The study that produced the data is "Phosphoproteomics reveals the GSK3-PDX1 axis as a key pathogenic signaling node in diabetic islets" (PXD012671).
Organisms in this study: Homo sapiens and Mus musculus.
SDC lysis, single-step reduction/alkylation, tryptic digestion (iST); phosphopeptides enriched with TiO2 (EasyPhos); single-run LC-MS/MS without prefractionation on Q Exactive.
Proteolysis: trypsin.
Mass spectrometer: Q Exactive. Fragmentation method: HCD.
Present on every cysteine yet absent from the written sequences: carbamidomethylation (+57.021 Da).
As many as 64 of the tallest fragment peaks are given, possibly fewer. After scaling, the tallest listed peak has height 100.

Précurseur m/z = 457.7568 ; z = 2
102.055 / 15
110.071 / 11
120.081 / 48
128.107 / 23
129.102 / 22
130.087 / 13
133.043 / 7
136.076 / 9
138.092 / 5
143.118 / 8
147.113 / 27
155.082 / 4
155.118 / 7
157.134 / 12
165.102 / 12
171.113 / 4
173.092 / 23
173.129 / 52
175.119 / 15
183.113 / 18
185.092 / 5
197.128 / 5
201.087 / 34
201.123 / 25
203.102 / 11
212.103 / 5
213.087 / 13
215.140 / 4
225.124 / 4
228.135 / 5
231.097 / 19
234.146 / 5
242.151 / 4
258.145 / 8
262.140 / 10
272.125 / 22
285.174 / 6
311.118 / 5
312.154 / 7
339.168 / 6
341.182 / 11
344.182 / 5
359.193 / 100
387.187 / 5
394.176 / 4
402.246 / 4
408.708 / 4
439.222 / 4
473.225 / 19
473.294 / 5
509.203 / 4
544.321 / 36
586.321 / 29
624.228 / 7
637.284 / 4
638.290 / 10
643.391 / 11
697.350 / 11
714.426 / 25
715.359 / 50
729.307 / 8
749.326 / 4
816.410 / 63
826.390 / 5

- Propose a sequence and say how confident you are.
  AEAVAAVQR (very high, 98%)

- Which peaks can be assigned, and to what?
  175.119 = y1 | 402.246 = y3 | 544.321 = y5 | 643.391 = y6 | 714.426 = y7 | 201.087 = b2 | 272.125 = b3 | 173.092 = a2 | 102.055 = imm(E)

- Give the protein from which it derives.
  Rab GTPase-binding effector protein 2 (RABEP2, Q9H5N1, Homo sapiens), residues 69 to 77 (shared; other genes: 1).

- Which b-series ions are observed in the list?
  b2 and b3.